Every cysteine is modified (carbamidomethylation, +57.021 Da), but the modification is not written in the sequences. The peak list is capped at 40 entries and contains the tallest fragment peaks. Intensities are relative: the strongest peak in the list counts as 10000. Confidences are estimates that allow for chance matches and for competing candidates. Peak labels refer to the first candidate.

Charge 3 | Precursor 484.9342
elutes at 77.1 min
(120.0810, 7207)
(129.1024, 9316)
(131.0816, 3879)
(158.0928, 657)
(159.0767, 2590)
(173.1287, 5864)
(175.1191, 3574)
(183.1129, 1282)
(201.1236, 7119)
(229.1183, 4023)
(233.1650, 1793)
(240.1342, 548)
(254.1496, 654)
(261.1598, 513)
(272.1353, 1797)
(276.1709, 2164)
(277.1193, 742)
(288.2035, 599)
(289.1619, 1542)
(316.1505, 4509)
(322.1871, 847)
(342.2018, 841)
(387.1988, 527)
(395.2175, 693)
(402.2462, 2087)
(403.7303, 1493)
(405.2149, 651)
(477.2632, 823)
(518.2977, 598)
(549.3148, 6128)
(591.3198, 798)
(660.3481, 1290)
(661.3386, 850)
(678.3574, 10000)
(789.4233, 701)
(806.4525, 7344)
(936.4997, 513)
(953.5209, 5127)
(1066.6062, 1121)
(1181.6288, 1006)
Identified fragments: 175.12 y1+; 289.16 y2+; 402.25 y3+; 549.31 y4+; 678.36 y5+; 806.45 y6+; 403.73 y6++; 953.52 y7+; 477.26 y7++; 1066.61 y8+; 1181.63 y9+; 591.32 y9++; 159.08 b2+; 158.09 y1-NH3+; 272.14 y2-NH3+; 660.35 y5-H2O+; 789.42 y6-NH3+; 395.22 y6-NH3++; 936.50 y7-NH3+; 254.15 b3-H2O+; 131.08 a2+; 173.13 int(SL-CO); 183.11 int(SL-H2O); 201.12 int(SL); 229.12 int(LD); 233.17 int(LF-CO); 261.16 int(LF); 276.17 int(FK); 277.12 int(EF); 316.15 int(SLD); 342.20 int(LDL); 405.21 int(FKE); 518.30 int(LFKE); 120.08 F immonium
Plausible peptides:
1. ASLDLFKEFINR 99%
Modifications: none; Mass error: +2.4 ppm; Explained intensity: 88%; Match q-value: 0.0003; Organism: Treponema denticola; Precursor neutral mass: 1451.781 Da; Residues the ladder does not order: A1-S2

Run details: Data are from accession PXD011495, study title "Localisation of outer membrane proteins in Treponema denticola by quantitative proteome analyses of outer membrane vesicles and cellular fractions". The material is from Treponema denticola ATCC 35405. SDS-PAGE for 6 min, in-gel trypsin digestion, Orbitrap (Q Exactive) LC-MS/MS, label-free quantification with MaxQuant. Conditions of this sample: strain: ATCC 35405. Cleaved with trypsin. Instrument: Q Exactive, HCD.